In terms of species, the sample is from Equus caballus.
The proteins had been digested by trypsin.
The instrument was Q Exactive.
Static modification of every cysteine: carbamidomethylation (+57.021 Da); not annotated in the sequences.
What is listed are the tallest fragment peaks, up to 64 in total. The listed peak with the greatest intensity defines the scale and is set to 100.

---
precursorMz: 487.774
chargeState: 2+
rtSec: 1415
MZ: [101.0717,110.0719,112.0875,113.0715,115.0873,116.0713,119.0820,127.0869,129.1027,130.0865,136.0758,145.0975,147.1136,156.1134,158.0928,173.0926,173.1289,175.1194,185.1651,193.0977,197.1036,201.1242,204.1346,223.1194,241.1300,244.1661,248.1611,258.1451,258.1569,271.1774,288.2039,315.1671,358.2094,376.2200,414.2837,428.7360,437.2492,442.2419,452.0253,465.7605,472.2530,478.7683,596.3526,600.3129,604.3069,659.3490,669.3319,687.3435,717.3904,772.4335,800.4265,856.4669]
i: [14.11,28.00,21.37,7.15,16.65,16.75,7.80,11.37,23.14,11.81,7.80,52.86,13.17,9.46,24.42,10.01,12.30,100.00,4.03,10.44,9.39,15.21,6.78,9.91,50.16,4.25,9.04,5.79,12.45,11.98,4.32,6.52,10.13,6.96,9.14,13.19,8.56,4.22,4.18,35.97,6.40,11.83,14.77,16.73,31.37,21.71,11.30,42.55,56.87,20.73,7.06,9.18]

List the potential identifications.
TRLDNSIR
Confidence in the match: firm, 99%

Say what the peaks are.
112.0875 = imm(R-NH3) | 158.0928 = y1-NH3 | 173.1289 = SI-CO internal | 175.1194 = y1 | 201.1242 = SI internal | 241.1300 = b2-NH3 | 258.1569 = b2 | 271.1774 = y2-NH3 | 288.2039 = y2 | 315.1671 = NSI internal | 358.2094 = y3-NH3 | 428.7360 = y7-NH3++ | 437.2492 = y7++ | 472.2530 = y4-NH3 | 478.7683 = precursor-H2O++ | 600.3129 = b5 | 604.3069 = y5 | 659.3490 = a6 | 669.3319 = b6-H2O | 687.3435 = b6 | 717.3904 = y6 | 772.4335 = a7 | 800.4265 = b7 | 856.4669 = y7-NH3

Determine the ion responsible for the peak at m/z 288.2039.
The ion observed at m/z 288.2039 is y2. It represents the last 2 residues (IR), charge 1+.

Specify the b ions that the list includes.
b2, b5, b6 and b7.

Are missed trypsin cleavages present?
1, namely after R2.

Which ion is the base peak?
What appears at m/z 175.1194 is y1, namely the last residue (R), charge 1+.